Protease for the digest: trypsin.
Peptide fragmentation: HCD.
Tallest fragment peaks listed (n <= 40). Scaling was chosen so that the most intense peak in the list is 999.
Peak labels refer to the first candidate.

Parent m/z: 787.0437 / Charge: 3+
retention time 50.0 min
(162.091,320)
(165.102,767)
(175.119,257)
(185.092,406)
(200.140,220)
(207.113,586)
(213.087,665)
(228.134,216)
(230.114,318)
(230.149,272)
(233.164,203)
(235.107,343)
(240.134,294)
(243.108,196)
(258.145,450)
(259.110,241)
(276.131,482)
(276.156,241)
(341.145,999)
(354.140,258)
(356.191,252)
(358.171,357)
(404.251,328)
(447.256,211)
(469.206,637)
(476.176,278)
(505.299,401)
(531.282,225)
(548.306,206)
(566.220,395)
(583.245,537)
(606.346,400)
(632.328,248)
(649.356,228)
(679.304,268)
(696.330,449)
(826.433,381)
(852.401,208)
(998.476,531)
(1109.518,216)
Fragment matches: no ion series assigned
Peptide matches: no reliable match
Neutral mass: 2358.109 Da